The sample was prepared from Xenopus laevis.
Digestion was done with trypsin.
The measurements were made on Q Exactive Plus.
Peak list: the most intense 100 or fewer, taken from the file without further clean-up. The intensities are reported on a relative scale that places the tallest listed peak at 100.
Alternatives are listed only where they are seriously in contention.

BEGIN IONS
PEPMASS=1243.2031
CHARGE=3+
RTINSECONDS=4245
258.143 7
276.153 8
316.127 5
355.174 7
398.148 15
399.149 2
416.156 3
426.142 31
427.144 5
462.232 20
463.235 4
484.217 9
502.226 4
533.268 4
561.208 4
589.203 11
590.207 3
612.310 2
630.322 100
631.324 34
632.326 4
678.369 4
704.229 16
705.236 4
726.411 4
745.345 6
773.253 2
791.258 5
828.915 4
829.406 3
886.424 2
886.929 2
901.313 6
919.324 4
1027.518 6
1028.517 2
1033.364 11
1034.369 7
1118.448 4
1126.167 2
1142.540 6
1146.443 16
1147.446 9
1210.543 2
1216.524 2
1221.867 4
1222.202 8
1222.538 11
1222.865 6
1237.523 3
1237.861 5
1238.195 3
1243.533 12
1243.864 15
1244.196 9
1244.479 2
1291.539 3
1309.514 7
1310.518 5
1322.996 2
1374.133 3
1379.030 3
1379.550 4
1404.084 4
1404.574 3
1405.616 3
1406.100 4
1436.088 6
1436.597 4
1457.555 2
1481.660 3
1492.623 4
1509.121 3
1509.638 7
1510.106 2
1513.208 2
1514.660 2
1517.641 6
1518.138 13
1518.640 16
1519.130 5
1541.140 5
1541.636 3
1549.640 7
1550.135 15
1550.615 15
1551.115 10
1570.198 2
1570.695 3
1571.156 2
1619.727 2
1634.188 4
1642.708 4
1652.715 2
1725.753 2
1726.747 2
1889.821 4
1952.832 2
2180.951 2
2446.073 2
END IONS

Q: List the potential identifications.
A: (+42.01)-MDHYDSQNIYM(+15.99)QQEDDWDRDLLLDPAWEK (prob. 99%)

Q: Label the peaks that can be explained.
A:
258.14	y2-H2O
276.15	y2
316.13	WE internal
355.17	PAW internal
398.15	a3
399.15	a3 iso1
416.16	DHY internal
426.14	b3
427.14	b3 iso1
462.23	y3
463.24	y3 iso1
484.22	PAWE internal
533.27	y4
561.21	a4
589.20	b4
590.21	b4 iso1
612.31	y5-H2O
630.32	y5
631.32	y5 iso1
632.33	y5 iso2
678.37	y11++
704.23	b5
705.24	b5 iso1
745.35	y6
773.25	b6-H2O
791.26	b6
828.92	y13++
886.42	y14++
886.93	y14++ iso1
901.31	b7-H2O
919.32	b7
1033.36	b8
1034.37	b8 iso1
1118.45	a9
1146.44	b9
1147.45	b9 iso1
1221.87	p-CH4SO+++
1222.20	p-CH4SO+++ iso1
1222.54	p-CH4SO+++ iso2
1222.87	p-CH4SO+++ iso3
1237.52	p-NH3+++
1237.86	p-NH3+++ iso1
1238.20	p-NH3+++ iso2
1309.51	b10
1310.52	b10 iso1
1379.03	b21++
1541.14	b24-NH3++
1541.64	b24-NH3++ iso1
1549.64	b24++
1550.14	b24++ iso1
1570.20	y25++
1570.70	y25++ iso1
1642.71	y26-H2O++